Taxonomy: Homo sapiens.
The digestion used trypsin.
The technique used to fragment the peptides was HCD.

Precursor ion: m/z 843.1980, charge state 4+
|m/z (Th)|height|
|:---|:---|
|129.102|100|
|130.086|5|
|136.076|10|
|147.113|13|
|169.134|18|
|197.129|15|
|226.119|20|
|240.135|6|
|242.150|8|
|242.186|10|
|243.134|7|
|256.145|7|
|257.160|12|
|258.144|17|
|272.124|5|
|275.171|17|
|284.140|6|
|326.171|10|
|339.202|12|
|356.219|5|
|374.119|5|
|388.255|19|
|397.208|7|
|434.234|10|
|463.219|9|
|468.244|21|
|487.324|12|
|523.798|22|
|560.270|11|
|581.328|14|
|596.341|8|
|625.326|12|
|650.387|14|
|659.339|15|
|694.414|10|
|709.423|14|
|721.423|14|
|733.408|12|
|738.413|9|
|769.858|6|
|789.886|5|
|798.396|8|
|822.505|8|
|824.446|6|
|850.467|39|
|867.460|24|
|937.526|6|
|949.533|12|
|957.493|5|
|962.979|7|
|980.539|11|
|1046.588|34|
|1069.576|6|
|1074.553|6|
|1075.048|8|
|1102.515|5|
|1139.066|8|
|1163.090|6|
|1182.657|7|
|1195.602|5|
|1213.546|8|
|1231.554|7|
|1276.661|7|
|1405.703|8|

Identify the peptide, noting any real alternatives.
[Carbamyl]-DIKPQLELIEDEEKLKETEPVEAYVIQK, probability 99%

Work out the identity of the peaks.
147.113 is y(1), 275.171 is y(2), 388.255 is y(3), 487.324 is y(4), 650.387 is y(5), 721.423 is y(6), 850.467 is y(7), 949.533 is y(8), 1046.588 is y(9), 523.798 is y(9)²⁺, 1405.703 is y(12), 1074.553 is y(18)²⁺, 1139.066 is y(19)²⁺, 272.124 is b(2), 625.326 is b(5), 738.413 is b(6), 867.460 is b(7), 434.234 is b(7)²⁺, 980.539 is b(8), 798.396 is b(13)²⁺, 129.102 is y(1)-H2O, 130.086 is y(1)-NH3, 257.160 is y(2)-H2O, 258.144 is y(2)-NH3, 240.135 is b(4)-H2O²⁺, 789.886 is b(13)-NH3²⁺, 169.134 is internal PV-CO, 197.129 is internal PV, 226.119 is internal PQ, 242.150 is internal QL, 242.186 is internal IK, 243.134 is internal LE, 326.171 is internal EPV, 339.202 is internal PQL, 356.219 is internal LEL, 374.119 is internal EDE, 397.208 is internal PVEA, 463.219 is internal VEAY, 468.244 is internal PQLE, 560.270 is internal PVEAY, 581.328 is internal PQLEL, 659.339 is internal PVEAYV, 694.414 is internal PQLELI, 136.076 is Y immonium, 1075.048 is y(18)²⁺ 13C

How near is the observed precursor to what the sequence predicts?
The deviation from the calculated m/z of 843.1973 is +0.8 ppm.

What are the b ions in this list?
b2, b5, b6, b7, b8 and b13.

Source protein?
Microtubule-associated protein 1B (MAP1B, P46821), residues 853 to 880.